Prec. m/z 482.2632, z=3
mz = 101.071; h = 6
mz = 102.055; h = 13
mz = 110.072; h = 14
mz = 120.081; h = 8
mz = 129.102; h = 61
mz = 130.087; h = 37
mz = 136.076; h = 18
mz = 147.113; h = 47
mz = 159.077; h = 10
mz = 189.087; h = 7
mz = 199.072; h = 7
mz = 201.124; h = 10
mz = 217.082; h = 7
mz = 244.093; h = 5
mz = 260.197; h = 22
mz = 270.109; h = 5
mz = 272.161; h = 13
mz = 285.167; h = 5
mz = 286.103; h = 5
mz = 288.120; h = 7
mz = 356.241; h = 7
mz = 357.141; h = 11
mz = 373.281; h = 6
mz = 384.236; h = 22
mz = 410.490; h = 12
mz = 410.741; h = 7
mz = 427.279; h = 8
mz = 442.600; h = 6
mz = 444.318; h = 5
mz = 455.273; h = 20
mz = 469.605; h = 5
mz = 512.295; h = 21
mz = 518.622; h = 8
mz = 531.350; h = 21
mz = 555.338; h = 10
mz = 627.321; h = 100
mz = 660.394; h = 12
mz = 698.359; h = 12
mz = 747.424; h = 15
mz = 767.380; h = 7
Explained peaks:
102.055  Imm-E
129.102  y1-H2O+
130.087  y1-NH3+
147.113  y1+
159.077  internal AS
189.087  internal SE-CO
199.072  internal SE-H2O
217.082  internal SE
244.093  internal AGD
260.197  y2+
270.109  internal ASE-H2O
272.161  internal SAL
285.167  b2+
288.120  internal ASE
356.241  a3+
373.281  y3+
384.236  b3+
427.279  a4+
444.318  y4+
455.273  b4+
512.295  b5+
531.350  y5+
627.321  b6+
660.394  y6+
698.359  b7+
747.424  y7+
767.380  b8-H2O+
Suggested sequence: [Carbamidomethyl]-RAVAGDASESALLK (confidence 0.70)
Precursor neutral mass: 1443.768 Da

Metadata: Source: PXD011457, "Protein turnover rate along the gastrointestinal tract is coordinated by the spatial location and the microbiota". Species sampled: Mus musculus. Experimental condition: fraction: SAX fraction pH 11. Peptides were produced with trypsin as the protease. Fragmentation was carried out by HCD.